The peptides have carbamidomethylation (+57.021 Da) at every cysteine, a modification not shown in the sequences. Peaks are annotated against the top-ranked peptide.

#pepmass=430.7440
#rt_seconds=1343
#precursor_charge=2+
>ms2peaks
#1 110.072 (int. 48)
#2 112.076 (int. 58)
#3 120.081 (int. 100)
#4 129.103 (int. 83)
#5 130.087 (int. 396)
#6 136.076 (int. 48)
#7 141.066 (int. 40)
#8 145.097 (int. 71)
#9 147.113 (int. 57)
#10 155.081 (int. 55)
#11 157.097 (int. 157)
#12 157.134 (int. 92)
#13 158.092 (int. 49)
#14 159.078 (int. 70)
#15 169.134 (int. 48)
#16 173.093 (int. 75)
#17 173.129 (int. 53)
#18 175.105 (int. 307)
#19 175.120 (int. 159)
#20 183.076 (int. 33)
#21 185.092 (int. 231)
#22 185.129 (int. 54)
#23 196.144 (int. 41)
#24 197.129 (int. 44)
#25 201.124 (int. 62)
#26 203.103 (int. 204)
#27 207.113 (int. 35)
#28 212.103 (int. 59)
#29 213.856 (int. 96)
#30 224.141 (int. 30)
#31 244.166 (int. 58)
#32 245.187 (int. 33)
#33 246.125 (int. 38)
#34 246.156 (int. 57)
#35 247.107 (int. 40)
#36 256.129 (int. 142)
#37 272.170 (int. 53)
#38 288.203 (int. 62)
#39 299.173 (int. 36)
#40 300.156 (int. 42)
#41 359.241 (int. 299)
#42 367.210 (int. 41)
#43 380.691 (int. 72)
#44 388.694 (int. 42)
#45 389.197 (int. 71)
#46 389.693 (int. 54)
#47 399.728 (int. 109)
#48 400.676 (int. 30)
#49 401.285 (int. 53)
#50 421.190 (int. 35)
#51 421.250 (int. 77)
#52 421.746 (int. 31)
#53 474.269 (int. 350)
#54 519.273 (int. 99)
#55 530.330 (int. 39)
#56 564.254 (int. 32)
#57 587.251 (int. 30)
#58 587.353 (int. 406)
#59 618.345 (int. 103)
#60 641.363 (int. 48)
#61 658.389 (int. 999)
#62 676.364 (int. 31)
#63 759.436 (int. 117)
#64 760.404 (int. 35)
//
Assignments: 145.097: int. TA-28, 155.081: int. TA-18, 157.134: int. AL-28, 158.092: y1-17, 173.093: int. TA, 175.105: a2, 175.120: y1, 185.092: b2-18, 185.129: int. AL, 203.103: b2, 246.156: y2, 256.129: b3-18, 300.156: int. ALD, 359.241: y3, 474.269: y4, 587.353: y5, 641.363: y6-17, 658.389: y6, 759.436: y7
Top candidate: TTALDLAR
Confidence in the match: confident
Modified residues: none | Calculated mass: 859.4763 Da | Precursor error: -3.3 ppm | Intensity explained: 57% | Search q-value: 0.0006 | Source protein: Dehydrogenase/reductase SDR family member 13a.3 isoform X1 (dhrs13a.3, A0AC58HAV8) | Residues: 51-58 | Protein's organism: Danio rerio | Neutral mass: 859.473 Da | Stretches of unproven order: none

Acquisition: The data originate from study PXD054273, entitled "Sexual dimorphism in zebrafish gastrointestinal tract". In terms of species, the sample is from Danio rerio. Conditions of this sample: material: gastrointestinal tract. Cleavage enzyme: trypsin. Spectra were recorded on Q Exactive HF using HCD fragmentation.